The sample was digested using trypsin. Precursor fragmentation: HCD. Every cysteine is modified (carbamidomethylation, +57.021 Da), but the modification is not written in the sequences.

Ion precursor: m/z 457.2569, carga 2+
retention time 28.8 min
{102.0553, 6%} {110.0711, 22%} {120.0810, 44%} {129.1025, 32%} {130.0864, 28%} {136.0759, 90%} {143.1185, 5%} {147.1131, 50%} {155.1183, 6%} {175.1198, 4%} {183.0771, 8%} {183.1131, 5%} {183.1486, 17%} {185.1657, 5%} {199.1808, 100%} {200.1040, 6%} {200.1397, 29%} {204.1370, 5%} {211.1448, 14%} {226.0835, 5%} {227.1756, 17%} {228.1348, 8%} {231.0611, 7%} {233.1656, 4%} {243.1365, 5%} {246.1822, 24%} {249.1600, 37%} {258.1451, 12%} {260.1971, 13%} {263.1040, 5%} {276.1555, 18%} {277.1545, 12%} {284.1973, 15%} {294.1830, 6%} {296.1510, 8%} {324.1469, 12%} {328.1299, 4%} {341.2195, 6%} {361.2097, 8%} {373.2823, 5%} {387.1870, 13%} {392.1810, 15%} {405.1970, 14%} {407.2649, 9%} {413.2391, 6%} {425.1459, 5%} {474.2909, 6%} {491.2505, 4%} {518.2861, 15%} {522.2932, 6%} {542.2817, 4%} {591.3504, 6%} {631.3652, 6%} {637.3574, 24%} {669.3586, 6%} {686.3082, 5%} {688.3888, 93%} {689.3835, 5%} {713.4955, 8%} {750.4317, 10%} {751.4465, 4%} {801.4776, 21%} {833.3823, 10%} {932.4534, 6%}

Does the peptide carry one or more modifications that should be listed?
None to report.

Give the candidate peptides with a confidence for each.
{"YIYLDVK": "99%"}

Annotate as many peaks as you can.
* 147.1131 = y_1
* 246.1822 = y_2
* 361.2097 = y_3
* 474.2909 = y_4
* 637.3574 = y_5
* 750.4317 = y_6
* 277.1545 = b_2
* 129.1025 = y_1-H2O
* 130.0864 = y_1-NH3
* 249.1600 = a_2
* 392.1810 = int(YLD)
* 491.2505 = int(YLDV)
* 136.0759 = Y immonium
Further peaks fit a co-eluting peptide: LIGLIEEK, 2+, precursor 457.78. Ions: b_2 227.1756, y_2 276.1555, b_3 284.1973, y_3 405.1970, y_4 518.2861, y_5 631.3652, y_6 688.3888, y_7 801.4776